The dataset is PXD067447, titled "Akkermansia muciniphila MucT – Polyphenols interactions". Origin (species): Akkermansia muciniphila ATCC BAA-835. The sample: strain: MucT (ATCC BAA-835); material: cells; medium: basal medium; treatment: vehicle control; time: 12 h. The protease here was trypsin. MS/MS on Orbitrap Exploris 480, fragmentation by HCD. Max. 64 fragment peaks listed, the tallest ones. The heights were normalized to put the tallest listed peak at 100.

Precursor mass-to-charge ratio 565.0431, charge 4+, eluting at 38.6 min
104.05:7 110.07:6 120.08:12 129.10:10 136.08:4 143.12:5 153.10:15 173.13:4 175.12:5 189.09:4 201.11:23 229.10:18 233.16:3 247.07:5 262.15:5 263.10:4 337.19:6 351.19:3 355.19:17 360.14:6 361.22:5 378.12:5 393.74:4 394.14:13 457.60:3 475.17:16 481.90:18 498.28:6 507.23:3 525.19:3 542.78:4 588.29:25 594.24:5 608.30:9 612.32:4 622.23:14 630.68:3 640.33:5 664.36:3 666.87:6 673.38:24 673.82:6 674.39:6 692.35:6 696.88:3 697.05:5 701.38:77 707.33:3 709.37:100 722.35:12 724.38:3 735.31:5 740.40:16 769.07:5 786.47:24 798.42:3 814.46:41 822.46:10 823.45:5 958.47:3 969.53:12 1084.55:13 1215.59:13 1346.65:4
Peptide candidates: {"C[Propionamide]RTVGLLPMMDFIPNHVSR": "70%"}
Peak identities: 104.05 Imm-M, 110.07 Imm-H, 120.08 Imm-F, 175.12 y1, 201.11 int. PM-28, 229.10 int. PM, 247.07 int. MD, 262.15 y2, 263.10 int. DF, 351.19 b6^2, 355.19 y6^2, 360.14 int. PMM, 361.22 y3, 378.12 int. MMD, 394.14 int. MDF, 475.17 int. PMMD, 481.90 y12^3, 498.28 y4, 507.23 int. MDFI, 525.19 int. MMDF, 542.78 y9^2, 588.29 b5, 608.30 y10^2, 612.32 y5, 622.23 int. PMMDF, 673.38 a6, 673.82 y11^2, 692.35 y6-17, 701.38 b6, 709.37 y6, 722.35 y12^2, 786.47 a7, 814.46 b7, 822.46 y7, 969.53 y8, 1084.55 y9, 1215.59 y10, 1346.65 y11